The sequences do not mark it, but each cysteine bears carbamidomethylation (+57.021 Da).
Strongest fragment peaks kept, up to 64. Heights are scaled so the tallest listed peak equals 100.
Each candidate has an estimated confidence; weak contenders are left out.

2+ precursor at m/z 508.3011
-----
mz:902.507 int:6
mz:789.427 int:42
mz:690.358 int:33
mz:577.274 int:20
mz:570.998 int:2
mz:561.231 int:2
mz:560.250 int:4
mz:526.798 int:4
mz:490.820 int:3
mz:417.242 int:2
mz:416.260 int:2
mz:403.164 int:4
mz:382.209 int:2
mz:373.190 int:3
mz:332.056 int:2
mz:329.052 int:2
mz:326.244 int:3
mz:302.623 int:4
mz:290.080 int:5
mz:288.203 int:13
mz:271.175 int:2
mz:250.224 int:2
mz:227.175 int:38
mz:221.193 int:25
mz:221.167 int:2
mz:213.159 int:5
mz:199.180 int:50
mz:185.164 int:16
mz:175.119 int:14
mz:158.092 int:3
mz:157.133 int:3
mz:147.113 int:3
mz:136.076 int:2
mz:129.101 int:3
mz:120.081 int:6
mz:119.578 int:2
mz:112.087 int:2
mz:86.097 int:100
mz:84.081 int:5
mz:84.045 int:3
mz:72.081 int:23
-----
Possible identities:
- LLVICELR - confident
Modifications: only the fixed ones | Molecular formula: C45H82N12O12S | Calculated mass: 1014.5896 Da | Explained intensity: 84% | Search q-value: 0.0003 | Protein match: WD repeat-containing protein, putative (PF3D7_1410300, Q8ILZ2) | Species: Plasmodium falciparum | Neutral mass: 1014.588 Da
Annotation: [(175.119, "y1"), (288.203, "y2"), (417.242, "y3"), (577.274, "y4"), (690.358, "y5"), (789.427, "y6"), (902.507, "y7"), (227.175, "b2"), (326.244, "b3"), (158.092, "y1-NH3"), (271.175, "y2-NH3"), (560.250, "y4-NH3"), (199.180, "a2"), (185.164, "LV-CO internal"), (213.159, "LV internal"), (290.080, "CE internal"), (373.190, "VIC internal"), (403.164, "ICE internal"), (72.081, "imm. V"), (84.045, "imm. E-H2O"), (86.097, "imm. L/I"), (112.087, "imm. R-NH3")]

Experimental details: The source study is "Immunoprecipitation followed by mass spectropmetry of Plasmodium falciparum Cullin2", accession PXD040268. Sampled organism(s): Plasmodium falciparum 3D7. Recorded for this sample: material: asexual blood-stage parasites (saponin-isolated); genotype: PfCullin-2-cDDHA knock-in (HA-tagged); treatment: bait PfCullin-2-HA; extract: anti-HA immunoprecipitate. The digestion used trypsin. Spectra from Q Exactive HF, fragmentation method HCD.